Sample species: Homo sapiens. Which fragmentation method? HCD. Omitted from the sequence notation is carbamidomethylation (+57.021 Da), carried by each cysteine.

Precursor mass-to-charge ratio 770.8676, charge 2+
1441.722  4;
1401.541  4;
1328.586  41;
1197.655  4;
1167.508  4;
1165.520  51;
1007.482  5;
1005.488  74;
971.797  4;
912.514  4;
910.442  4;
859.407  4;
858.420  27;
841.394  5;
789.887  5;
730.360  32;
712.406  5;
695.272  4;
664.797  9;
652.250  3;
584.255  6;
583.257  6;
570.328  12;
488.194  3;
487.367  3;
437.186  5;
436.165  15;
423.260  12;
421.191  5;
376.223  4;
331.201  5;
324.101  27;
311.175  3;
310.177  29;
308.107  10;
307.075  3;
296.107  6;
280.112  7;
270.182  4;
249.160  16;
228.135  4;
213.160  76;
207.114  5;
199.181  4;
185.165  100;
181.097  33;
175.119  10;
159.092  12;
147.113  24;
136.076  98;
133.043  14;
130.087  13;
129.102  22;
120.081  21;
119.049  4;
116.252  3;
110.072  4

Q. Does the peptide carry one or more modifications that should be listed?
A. No reportable modification.

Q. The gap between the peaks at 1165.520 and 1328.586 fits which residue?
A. Difference 163.066, in line with tyrosine (Y) (residue mass 163.063).

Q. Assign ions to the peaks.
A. 120.081 F immonium; 129.102 y1-H2O+; 130.087 y1-NH3+; 133.043 C(cam) immonium; 136.076 Y immonium; 147.113 y1+; 185.165 a2+; 213.160 b2+; 280.112 int CF-CO; 296.107 int YC-CO; 308.107 int CF; 310.177 y2+; 324.101 int YC; 376.223 b3+; 421.191 int CFL; 423.260 y3+; 436.165 int CFQ; 437.186 int LYC; 570.328 y4+; 583.257 y8++; 584.255 int LYCF; 664.797 y9++; 730.360 y5+; 841.394 y6-NH3+; 858.420 y6+; 1005.488 y7+; 1165.520 y8+; 1328.586 y9+

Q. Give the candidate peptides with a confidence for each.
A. VLYCFQCFLYK
Probability correct: 99%

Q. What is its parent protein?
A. General vesicular transport factor p115 (USO1, O60763), residues 385 to 395.

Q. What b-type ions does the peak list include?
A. b2 and b3.

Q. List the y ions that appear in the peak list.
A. y1, y2, y3, y4, y5, y6, y7, y8 and y9.

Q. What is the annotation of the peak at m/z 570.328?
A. At m/z 570.328 the ion is y4+, which denotes the last 4 residues (FLYK), charge 1+.